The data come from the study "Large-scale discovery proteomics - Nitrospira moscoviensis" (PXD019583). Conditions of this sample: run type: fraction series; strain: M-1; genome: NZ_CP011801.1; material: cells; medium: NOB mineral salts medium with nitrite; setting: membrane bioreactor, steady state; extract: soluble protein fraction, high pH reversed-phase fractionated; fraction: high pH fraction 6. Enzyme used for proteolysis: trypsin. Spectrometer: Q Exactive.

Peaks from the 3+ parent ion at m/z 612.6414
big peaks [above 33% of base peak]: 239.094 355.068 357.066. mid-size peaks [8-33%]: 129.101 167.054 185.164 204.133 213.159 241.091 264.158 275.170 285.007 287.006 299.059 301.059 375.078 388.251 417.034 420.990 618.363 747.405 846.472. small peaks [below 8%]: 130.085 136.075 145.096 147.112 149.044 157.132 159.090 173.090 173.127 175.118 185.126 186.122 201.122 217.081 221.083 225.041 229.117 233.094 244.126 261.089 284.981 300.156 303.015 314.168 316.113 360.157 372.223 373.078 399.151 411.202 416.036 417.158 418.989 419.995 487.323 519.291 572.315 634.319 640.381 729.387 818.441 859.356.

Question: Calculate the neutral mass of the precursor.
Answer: Taking the proton mass 1.00728 off the m/z and then multiplying by 3 gives 1834.902 Da.

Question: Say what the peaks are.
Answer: 129.10 [y1-H2O+] | 130.09 [y1-NH3+] | 147.11 [y1+] | 173.13 [a2+] | 186.12 [y2-H2O+] | 201.12 [b2+] | 204.13 [y2+] | 275.17 [y3+] | 388.25 [y4+] | 487.32 [y5+] | 618.36 [y6+] | 729.39 [y7-H2O+] | 747.41 [y7+] | 846.47 [y8+] | 859.36 [b8-H2O+]

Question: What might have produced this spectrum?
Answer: {"VTDEATMEIVEMVLAGK": "secure, 99%"}

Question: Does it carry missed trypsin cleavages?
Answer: Missed sites: 0.

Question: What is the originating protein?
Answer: Acetylglutamate kinase (argB, A0A0K2G6U8), residues 87 to 103.

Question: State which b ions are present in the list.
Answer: b2.